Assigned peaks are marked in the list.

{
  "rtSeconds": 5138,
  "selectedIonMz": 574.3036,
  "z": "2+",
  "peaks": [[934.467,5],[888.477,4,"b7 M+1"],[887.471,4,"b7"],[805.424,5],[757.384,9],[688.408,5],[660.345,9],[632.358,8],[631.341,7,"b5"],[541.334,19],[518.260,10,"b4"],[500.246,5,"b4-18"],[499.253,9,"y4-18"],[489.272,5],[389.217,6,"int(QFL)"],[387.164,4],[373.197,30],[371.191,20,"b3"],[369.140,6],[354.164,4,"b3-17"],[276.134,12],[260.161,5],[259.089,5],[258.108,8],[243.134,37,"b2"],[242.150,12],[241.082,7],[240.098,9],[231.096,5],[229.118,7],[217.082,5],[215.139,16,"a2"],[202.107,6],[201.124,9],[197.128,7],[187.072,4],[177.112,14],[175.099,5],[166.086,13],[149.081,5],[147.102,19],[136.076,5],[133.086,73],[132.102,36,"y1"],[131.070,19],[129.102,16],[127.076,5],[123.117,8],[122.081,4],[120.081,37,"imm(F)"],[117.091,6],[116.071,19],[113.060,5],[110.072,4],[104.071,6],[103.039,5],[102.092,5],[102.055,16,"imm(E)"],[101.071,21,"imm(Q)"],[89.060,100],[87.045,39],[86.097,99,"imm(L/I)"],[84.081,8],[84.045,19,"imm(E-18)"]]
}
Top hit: LEQFLQQEL (prob. 98%)
PTMs: none | Formula: C52H82N12O17 | Monoisotopic mass: 1146.5921 Da | Error: +0.5 ppm | Matched intensity: 37% | Bonds covered: 6 of 8 | Source protein: DNA-directed RNA polymerases I, II, and III subunit RPABC1 (POLR2E, P19388) | Position in protein: 127-135 | Observed mass: 1146.593 Da | Order not shown by the fragments: L1-E2

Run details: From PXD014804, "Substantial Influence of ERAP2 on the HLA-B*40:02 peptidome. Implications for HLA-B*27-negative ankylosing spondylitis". Sample from Homo sapiens. Recorded for this sample: strain: HMy2.C1R transfected with HLA-B*40:02; material: B lymphoblastoid cells; extract: HLA class I-bound peptides (W6/32 immunoaffinity, acid elution). Digestion: none; peptides measured without protease treatment. Peptides were fragmented with HCD and the spectra were recorded on Q Exactive.